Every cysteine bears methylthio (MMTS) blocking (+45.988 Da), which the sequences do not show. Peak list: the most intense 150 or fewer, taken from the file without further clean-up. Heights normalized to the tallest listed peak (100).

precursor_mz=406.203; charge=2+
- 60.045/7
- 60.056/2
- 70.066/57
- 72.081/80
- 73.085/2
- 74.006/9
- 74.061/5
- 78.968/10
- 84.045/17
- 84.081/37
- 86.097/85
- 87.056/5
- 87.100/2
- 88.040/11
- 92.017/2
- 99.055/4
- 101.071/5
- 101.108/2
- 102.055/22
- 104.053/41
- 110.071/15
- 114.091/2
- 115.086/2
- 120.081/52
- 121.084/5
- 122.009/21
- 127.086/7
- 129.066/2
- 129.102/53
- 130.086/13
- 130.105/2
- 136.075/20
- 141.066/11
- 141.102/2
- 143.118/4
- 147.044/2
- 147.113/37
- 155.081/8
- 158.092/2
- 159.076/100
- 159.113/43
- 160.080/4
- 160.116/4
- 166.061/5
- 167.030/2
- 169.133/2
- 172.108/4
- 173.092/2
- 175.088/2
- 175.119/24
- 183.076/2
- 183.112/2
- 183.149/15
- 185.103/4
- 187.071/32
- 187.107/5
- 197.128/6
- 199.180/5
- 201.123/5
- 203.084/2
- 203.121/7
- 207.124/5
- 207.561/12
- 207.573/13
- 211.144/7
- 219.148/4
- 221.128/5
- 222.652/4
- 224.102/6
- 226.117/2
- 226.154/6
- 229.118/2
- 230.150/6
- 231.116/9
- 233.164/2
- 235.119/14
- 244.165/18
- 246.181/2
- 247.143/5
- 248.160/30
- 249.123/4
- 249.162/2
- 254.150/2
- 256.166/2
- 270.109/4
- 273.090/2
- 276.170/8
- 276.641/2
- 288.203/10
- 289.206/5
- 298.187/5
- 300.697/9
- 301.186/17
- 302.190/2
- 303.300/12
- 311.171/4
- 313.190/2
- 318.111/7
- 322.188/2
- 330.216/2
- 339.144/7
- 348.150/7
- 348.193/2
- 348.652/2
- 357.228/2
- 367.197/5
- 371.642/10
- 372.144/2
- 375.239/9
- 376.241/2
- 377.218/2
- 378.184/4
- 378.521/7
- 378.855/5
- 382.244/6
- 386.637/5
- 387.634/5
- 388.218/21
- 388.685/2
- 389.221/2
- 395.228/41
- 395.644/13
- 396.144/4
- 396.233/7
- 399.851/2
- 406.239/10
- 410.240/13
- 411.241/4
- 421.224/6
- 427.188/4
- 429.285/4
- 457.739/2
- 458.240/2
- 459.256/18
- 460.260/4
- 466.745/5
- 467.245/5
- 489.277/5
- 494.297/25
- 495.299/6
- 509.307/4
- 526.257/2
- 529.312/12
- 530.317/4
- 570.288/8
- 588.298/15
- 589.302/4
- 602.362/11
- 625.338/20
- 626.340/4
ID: DAMVFTK
Conf.: confident, 98%
Could also be: none in contention
Chemical formula: C36H58N8O11S
Explained intensity: 40%
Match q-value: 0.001
Organism: Mus musculus
Precursor neutral mass: 810.391 Da
Stretches of unproven order: D1-A2
Labelled peaks:
- a2, 159.08
- Imm-V, 72.08
- y1-H2O, 129.10
- Imm-F, 120.08
- Imm-M, 104.05
- y3, 395.23
- y1, 147.11
- Imm-K-NH3, 84.08
- b2, 187.07
- y2, 248.16
- y4, 494.30
- y5, 625.34
- y1-NH3, 130.09
- a1, 88.04
- y3 13C, 396.23
- b3, 318.11
- y2-H2O, 230.15
- y4 13C, 495.30
- Imm-F 13C, 121.08
- Imm-T, 74.06
- y5 13C, 626.34
- int. MVF, 378.18
- a2 13C, 160.08
- Imm-K, 101.11
- y1-H2O 13C, 130.11
- y2 13C, 249.16
- y3-H2O, 377.22
- int. VFT, 348.19
- Imm-V 13C, 73.09

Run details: This one is from Mus musculus. Sample details: strain: TSGFP trophoblast stem cell line; material: trophoblast stem cells; genotype: Tbl1x-3xFlag overexpression; treatment: PD0325901; dose: 3 µM; extract: anti-FLAG co-immunoprecipitation of nuclear extract, on-bead digest; method: Q Exactive HF. Proteins were digested with trypsin. The spectra were recorded with HCD fragmentation.